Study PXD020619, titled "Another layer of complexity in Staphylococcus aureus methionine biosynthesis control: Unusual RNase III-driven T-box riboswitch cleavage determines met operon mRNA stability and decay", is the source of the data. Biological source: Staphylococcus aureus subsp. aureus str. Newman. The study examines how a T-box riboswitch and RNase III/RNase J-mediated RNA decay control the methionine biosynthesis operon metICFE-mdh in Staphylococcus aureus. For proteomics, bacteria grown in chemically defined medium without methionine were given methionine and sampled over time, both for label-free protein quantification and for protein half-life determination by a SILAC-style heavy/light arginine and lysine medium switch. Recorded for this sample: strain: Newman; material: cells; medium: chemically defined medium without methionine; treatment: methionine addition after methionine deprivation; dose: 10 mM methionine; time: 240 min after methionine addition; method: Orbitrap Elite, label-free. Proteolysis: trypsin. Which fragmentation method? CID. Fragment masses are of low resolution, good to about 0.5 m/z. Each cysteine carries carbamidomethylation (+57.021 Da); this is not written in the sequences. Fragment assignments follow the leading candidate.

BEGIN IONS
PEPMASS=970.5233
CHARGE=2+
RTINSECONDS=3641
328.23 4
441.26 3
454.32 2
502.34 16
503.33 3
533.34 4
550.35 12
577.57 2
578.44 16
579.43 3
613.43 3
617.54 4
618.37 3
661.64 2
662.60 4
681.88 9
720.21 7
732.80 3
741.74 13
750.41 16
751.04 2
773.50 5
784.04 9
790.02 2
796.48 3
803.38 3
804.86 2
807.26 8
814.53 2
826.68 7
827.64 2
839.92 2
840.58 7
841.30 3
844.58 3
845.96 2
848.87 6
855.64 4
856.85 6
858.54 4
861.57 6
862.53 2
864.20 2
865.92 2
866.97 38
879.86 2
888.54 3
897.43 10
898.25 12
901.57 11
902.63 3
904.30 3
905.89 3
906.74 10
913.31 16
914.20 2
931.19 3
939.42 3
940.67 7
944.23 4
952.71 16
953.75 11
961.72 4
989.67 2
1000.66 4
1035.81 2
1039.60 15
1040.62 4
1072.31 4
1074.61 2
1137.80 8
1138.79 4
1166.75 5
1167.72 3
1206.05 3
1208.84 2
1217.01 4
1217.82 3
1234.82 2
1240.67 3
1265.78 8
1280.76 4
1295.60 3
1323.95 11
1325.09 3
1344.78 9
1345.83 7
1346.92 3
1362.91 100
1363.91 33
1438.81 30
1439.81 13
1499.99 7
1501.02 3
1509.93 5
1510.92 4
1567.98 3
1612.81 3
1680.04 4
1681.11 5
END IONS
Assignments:
ion	m/z
y5	502.34
y6	617.54
y8	773.50
y9	844.58
y10	901.57
y11	1000.66
y12	1137.80
y13	1208.84
y14	1265.78
y15	1362.91
y15++	681.88
y16	1499.99
y16++	750.41
y17	1612.81
y19++	913.31
b3	328.23
b4	441.26
b5	578.44
b9	940.67
b10	1039.60
b14	1323.95
b15	1438.81
b16	1509.93
b17++	784.04
b18	1680.04
b19++	897.43
y15-H2O	1344.78
y16-H2O++	741.74
a5	550.35
y5 isotope	503.33
b5 isotope	579.43
y10 isotope	902.63
b10 isotope	1040.62
y12 isotope	1138.79
b14 isotope	1325.09
y15 isotope	1363.91
b15 isotope	1439.81
y16 isotope	1501.02
b16 isotope	1510.92
b18 isotope	1681.11
First choice: DIVLHPGAHVGAGVDAGINK (near certain, 99%)
Chemical formula: C85H138N26O26; Precursor mass error: +2.3 ppm; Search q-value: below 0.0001; Protein match: Probable endonuclease 4 (nfo, A6QHA0); Organism: Staphylococcus aureus; Measured neutral mass: 1939.032 Da; Order not shown by the fragments: I2-V3, G13-V14